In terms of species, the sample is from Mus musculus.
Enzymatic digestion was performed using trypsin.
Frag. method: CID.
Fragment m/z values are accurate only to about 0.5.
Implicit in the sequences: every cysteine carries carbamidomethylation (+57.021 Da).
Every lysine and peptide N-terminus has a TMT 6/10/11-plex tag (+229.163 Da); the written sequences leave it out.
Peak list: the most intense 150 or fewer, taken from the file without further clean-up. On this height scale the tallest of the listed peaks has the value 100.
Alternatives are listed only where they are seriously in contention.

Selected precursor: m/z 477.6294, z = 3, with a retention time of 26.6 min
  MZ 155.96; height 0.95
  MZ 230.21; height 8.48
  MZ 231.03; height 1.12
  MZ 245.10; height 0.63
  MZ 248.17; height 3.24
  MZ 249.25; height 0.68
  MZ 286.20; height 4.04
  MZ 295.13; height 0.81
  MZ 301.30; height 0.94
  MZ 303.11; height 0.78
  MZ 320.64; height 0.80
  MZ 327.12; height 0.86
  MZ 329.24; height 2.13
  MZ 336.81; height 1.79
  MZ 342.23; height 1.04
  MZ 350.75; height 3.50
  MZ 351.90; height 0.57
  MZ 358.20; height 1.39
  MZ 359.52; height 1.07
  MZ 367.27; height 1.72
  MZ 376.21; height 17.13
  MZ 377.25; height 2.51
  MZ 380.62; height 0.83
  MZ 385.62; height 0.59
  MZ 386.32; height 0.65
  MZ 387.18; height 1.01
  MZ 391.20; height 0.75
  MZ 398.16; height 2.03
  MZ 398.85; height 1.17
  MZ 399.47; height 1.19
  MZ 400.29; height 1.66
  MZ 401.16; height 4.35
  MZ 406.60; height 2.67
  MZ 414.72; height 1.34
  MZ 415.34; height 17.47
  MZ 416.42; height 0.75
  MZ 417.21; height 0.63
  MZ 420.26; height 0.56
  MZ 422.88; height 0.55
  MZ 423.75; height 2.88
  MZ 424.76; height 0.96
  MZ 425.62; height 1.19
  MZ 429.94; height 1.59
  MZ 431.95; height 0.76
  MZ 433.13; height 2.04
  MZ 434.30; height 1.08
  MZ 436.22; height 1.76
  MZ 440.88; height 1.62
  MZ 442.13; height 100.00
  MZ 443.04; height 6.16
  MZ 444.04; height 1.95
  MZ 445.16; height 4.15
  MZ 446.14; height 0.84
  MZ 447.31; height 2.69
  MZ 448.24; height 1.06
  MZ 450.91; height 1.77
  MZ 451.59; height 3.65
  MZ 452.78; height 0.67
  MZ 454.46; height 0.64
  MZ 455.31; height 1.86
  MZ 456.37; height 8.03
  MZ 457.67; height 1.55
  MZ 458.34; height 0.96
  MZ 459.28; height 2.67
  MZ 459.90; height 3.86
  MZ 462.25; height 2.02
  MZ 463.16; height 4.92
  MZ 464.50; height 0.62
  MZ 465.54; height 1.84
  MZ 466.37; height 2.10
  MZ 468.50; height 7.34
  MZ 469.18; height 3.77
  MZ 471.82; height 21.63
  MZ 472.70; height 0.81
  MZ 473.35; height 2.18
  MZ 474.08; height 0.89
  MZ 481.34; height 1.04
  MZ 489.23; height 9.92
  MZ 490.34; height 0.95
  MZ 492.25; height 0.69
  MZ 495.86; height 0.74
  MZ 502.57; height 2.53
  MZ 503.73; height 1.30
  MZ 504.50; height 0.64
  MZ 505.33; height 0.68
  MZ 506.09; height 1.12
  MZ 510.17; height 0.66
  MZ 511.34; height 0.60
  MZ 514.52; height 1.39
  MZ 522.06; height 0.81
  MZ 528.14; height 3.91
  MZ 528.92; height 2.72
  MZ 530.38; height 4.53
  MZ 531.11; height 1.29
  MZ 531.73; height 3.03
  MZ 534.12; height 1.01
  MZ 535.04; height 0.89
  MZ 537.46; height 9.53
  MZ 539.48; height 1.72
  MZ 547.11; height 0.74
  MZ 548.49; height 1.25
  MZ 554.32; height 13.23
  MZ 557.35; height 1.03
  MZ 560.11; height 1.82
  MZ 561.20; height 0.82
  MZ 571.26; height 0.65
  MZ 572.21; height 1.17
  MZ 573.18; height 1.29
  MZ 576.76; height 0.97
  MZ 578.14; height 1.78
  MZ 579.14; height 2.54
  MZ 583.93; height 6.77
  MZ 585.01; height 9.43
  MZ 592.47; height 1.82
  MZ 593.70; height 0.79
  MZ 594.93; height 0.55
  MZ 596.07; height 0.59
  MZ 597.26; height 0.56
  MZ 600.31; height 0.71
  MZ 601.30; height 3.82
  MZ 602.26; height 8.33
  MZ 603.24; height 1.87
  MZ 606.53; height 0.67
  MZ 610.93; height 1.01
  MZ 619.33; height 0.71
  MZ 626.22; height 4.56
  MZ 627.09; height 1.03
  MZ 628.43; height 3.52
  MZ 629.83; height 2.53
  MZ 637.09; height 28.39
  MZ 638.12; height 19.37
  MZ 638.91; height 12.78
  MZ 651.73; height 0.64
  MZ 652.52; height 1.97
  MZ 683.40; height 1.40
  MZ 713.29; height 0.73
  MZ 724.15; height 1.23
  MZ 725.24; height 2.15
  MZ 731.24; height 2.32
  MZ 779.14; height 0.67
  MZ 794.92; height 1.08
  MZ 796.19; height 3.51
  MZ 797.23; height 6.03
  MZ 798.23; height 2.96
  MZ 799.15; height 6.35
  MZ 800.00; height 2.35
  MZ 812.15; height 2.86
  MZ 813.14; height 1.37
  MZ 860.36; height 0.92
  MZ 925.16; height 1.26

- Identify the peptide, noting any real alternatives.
  QGREELIK
Reliability: 99%

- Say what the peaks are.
  376.21,y1
489.23,y2
602.26,y3
537.46,y7^2
350.75,b4^2
398.16,b2-NH3
554.32,b3-NH3
415.34,b5^2 or b2
377.25,y1+i
490.34,y2+i
603.24,y3+i

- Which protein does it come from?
  Phosphatase and actin regulator 3 (Phactr3, Q8BYK5), residues 102 to 109.

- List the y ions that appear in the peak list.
  y1, y2, y3 and y7.

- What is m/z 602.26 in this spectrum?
  Peak m/z 602.26 -> y3: the last 3 residues (LIK), charge 1+.